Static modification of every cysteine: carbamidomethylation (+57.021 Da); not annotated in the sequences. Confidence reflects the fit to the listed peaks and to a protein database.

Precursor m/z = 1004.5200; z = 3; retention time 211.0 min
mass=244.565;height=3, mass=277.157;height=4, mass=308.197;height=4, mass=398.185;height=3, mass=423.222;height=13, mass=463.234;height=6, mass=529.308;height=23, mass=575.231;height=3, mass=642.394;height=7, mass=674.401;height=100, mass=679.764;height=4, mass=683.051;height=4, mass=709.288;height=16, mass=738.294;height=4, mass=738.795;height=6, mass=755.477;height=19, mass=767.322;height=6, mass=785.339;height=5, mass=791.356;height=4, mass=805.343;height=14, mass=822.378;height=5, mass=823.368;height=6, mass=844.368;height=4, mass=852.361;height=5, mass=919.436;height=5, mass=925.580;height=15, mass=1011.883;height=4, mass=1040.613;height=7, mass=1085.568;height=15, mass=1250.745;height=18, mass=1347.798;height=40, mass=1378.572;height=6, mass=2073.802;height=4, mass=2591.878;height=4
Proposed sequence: LYWINEDGEEELATPPLDGIILPGVTR selected as M+1 (90%)
Modifications: none
Elemental formula: C137H212N32O44
Calculated mass: 3009.5335 Da
Intensity explained: 68%
Backbone bonds with an ion: 10 of 26
From protein: Branched-chain-amino-acid aminotransferase, cytosolic (BCAT1, P54687)
Taxon: Homo sapiens
Peak labels:
y5 529.308
y6 642.394
y7 755.477
y9 925.580
y10 1040.613
y12 1250.745
y13 1347.798
y13++ 674.401
b2 277.157
b3 463.234
b11 1378.572
int. PPL 308.197
int. PPLD 423.222

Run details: Species: Homo sapiens. The sample: material: cultured cells; medium: RPMI 1640 with 10% fetal calf serum. Precursor fragmentation: HCD.